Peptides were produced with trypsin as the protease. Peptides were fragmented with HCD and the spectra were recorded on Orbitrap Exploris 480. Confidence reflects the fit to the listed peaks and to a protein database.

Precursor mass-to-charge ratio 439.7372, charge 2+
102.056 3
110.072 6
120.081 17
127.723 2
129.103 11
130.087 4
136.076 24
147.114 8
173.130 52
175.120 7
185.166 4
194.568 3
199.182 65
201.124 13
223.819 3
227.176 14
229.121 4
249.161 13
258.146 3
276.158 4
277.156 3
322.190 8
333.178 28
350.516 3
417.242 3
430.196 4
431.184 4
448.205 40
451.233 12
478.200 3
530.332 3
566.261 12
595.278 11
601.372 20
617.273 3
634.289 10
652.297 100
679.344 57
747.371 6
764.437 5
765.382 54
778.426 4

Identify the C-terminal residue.
Lysine (K).

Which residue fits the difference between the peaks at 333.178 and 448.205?
Peak-to-peak difference 115.027; matches asparagine (N) with deamidation, residue mass 115.027.

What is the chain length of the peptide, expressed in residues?
Number of residues: 8.

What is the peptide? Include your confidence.
ILGFN[+0.9840]GEK
How sure: near certain

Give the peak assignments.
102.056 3 imm. E
110.072 6 n/a
120.081 17 imm. F
127.723 2 n/a
129.103 11 y1-H2O
130.087 4 y1-NH3
136.076 24 n/a
147.114 8 y1
173.130 52 n/a
175.120 7 n/a
185.166 4 n/a
194.568 3 n/a
199.182 65 a2
201.124 13 n/a
223.819 3 n/a
227.176 14 b2
229.121 4 n/a
249.161 13 n/a
258.146 3 y2-H2O
276.158 4 y2
277.156 3 n/a
322.190 8 n/a
333.178 28 y3
350.516 3 n/a
417.242 3 n/a
430.196 4 y4-H2O
431.184 4 y4-NH3
448.205 40 y4
451.233 12 n/a
478.200 3 n/a
530.332 3 n/a
566.261 12 n/a
595.278 11 y5
601.372 20 n/a
617.273 3 n/a
634.289 10 y6-H2O
652.297 100 y6
679.344 57 n/a
747.371 6 y7-H2O
764.437 5 n/a
765.382 54 y7
778.426 4 n/a

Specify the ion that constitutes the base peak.
Ion: y6. m/z: 652.297. Corresponds to the last 6 residues (GFNGEK), charge 1+.

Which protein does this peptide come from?
4Fe-4S ferredoxin-type iron-sulfur binding domain profile (DEACI_0667, A0A8S0W1V9), residues 25 to 32.

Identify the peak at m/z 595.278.
The ion y5 gives the peak at m/z 595.278; it corresponds to the last 5 residues (FNGEK), charge 1+.